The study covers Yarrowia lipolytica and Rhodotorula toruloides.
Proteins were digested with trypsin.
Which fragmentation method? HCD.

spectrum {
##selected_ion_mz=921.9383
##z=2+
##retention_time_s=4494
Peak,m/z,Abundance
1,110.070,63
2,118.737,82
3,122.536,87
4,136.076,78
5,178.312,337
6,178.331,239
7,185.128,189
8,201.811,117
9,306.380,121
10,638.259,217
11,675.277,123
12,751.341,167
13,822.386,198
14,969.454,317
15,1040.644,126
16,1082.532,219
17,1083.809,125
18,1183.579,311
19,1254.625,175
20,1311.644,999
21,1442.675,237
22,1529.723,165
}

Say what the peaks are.
638.259 is y6; 751.341 is y7 +I; 822.386 is y8 +A; 969.454 is y9 +F; 1082.532 is y10 +L; 1183.579 is y11 +T; 1254.625 is y12 +A; 1311.644 is y13 +G; 1442.675 is y14 +M; 1529.723 is y15 +S; 185.128 is b2 +IA

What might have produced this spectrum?
IAESMGATLFAIDSSSDK, probability 0.99

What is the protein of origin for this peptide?
V-type proton ATPase subunit a (AAT19DRAFT_15309, A0A2T0A6V0, Rhodotorula toruloides), residues 280 to 297 (other genes whose proteins hold it: 2).

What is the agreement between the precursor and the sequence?
The m/z should be 921.9431 in theory, so the error is -5.2 ppm.